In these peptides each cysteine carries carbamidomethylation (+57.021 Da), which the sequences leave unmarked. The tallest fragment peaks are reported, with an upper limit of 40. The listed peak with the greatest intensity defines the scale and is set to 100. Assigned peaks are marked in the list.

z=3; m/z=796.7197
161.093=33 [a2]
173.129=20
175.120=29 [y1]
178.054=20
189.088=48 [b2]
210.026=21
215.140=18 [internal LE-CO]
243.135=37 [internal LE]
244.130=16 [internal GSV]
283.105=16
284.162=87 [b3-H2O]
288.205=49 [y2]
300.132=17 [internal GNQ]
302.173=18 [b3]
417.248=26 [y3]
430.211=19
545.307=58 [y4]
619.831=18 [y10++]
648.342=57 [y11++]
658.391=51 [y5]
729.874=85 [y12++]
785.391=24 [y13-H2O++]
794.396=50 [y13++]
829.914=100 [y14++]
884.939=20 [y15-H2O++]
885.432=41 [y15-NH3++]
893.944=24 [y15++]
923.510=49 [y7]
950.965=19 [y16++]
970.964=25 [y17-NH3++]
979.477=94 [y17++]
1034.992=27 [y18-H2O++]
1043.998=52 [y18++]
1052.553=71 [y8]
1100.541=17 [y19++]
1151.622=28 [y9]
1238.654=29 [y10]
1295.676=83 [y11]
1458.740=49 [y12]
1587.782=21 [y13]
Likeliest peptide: TSLEGNQAEYGSVEQHLQELR - 99%
Calculated monoisotopic mass: 2387.1353 Da | Intensity explained: 94% | Cleavages seen: 18 of 20 | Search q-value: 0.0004 | Source protein: Chromosome partition protein Smc (smc, Q1PZG8) | Measured neutral mass: 2387.137 Da | Order not fixed by the main ion series: T1-S2, Q15-H16

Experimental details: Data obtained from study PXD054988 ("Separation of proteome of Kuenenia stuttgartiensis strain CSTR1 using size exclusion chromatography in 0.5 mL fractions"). Organism: Candidatus Kuenenia stuttgartensis. The sample: run type: fraction series; strain: CSTR1; material: cell extract; extract: size exclusion fraction F4 (0.5 mL); fraction: F4. The protease here was trypsin. Measured on Orbitrap Fusion (HCD).